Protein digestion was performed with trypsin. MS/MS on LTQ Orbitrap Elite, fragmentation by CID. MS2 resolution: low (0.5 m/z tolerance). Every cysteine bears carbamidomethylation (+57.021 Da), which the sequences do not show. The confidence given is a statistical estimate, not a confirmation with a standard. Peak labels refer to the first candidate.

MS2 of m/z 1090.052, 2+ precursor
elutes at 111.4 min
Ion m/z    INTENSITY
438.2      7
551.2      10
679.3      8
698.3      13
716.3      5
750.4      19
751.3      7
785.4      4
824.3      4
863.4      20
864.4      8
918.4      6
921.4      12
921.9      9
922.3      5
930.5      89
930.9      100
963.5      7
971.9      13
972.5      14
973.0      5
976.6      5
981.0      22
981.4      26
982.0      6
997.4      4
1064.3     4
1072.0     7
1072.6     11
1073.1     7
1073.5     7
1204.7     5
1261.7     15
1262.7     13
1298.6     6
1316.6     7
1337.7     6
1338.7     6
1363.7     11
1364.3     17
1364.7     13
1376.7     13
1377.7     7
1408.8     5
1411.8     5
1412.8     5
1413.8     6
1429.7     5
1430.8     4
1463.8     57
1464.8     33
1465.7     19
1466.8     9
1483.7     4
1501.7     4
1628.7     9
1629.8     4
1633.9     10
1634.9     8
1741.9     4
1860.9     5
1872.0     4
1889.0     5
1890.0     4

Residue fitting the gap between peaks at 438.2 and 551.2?
The two peaks differ by 113.0; this matches leucine or isoleucine (L/I), residue mass 113.1.

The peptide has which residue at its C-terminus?
Lysine, written K.

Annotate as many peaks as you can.
y4: 438.2
y5: 551.2
y6: 679.3
b7-18: 698.3
b7: 716.3
y7: 750.4
y7 isotope: 751.3
b8-18: 785.4
y8: 863.4
y8 isotope: 864.4
b9: 918.4
y18-18^2+: 921.4
y18^2+: 930.9
y19-18^2+: 971.9
y9: 976.6
y19^2+: 981.4
y10-18 or b11-17: 1072.6
y11: 1204.7
y12: 1261.7
y12 isotope: 1262.7
b13-18: 1298.6
b13: 1316.6
y13: 1376.7
y13 isotope: 1377.7
b14-18: 1411.8
b14-18 isotope: 1412.8
b14: 1429.7
b14 isotope: 1430.8
y14: 1463.8
y14 isotope: 1464.8
b15-17: 1483.7
b16: 1628.7
b16 isotope: 1629.8
y16: 1633.9
y16 isotope: 1634.9
b17: 1741.9
a18: 1860.9
b18-17: 1872.0
b18: 1889.0
b18 isotope: 1890.0

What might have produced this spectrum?
1. AFTPEGISDGNNILAQLFGSK - 99%

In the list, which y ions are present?
y4, y5, y6, y7, y8, y9, y11, y12, y13, y14, y16, y18 and y19.